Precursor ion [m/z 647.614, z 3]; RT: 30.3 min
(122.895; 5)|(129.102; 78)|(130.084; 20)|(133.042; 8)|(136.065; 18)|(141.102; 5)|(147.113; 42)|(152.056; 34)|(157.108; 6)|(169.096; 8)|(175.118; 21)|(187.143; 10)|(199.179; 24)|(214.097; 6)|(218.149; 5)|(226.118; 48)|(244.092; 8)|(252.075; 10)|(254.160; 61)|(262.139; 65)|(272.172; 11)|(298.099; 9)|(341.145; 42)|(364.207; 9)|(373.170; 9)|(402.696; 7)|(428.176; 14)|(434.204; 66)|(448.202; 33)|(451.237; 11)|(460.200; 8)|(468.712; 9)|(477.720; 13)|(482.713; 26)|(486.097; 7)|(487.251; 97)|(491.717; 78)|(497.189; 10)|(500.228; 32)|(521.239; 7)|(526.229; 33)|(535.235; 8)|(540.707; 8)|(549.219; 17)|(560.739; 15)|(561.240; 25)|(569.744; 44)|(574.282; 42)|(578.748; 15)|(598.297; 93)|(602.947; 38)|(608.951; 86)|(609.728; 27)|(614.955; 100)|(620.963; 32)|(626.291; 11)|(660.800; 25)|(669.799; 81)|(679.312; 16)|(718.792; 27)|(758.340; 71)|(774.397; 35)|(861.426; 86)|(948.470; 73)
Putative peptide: RPQS(+79.97)FC(+57.02)HSSSISPQDK
How sure: 0.99
PTMs: phosphorylation on S4 and carbamidomethylation on C6 | Elemental formula: C77H122N25O30PS | Organism: Homo sapiens | Neutral mass: 1939.820 Da
Peaks accounted for:
mz,ion
614.955,p-H3PO4+++
487.251,y4
861.426,y8
491.717,b8-H3PO4++
129.102,y1-H2O
948.470,y9
758.340,b6-H3PO4
262.139,y2
254.160,b2
226.118,int PQ
341.145,int PQD
574.282,y5
147.113,y1
774.397,y7
448.202,b7-H3PO4++
718.792,b12-H2O++
130.084,y1-NH3
549.219,b4
578.748,b10-H3PO4++
428.176,int SPQD
451.237,b4-H3PO4
497.189,b7++
373.170,y3-NH3
364.207,b3-H2O
540.707,b8++
133.042,C(cam) immonium
244.092,int QD
535.235,b9-H3PO4++

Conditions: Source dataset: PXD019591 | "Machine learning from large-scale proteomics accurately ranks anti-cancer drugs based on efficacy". Material from Homo sapiens was analysed. Recorded for this sample: material: cancer cell line. Digestion of the proteins employed trypsin. MS/MS acquired on Q Exactive Plus.